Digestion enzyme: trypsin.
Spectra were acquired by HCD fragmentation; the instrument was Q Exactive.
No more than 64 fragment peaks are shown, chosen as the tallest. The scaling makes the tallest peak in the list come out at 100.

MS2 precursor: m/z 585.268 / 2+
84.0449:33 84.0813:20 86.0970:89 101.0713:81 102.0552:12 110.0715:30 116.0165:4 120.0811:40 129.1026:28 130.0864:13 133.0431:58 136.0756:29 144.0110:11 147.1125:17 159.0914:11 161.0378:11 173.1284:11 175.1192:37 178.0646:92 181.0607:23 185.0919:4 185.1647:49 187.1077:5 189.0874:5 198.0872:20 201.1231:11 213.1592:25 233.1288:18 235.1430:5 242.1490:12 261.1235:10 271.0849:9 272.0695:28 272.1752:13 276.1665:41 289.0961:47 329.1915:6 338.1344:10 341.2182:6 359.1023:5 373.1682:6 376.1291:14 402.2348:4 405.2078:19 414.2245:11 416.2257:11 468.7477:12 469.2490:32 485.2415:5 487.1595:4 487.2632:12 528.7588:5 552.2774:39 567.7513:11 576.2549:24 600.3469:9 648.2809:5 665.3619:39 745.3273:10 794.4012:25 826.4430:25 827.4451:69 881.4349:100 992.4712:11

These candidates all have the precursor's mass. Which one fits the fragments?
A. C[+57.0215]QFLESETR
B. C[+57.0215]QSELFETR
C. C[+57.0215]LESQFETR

Option B: C[+57.0215]QSELFETR. In terms of matched b and y ions, the counts are 5 for A, 9 for B and 4 for C.

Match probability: 99%
Annotated peaks: 84.0449 imm(E-H2O); 86.0970 imm(L/I); 101.0713 imm(Q); 102.0552 imm(E); 120.0811 imm(F); 133.0431 a1+; 175.1192 y1+; 271.0849 b2-H2O+; 272.0695 b2-NH3+; 276.1665 y2+; 289.0961 b2+; 359.1023 b3-NH3+; 376.1291 b3+; 405.2078 y3+; 487.1595 b4-H2O+; 552.2774 y4+; 576.2549 p-H2O++; 665.3619 y5+; 794.4012 y6+; 881.4349 y7+; 992.4712 y8-NH3+
Probably mixed in: VIQPELASPGR (2+), giving 213.1592 b2+; 329.1915 y3+; 341.2182 b3+; 416.2257 y4+; 487.2632 y5+; 600.3469 y6+; 826.4430 y8+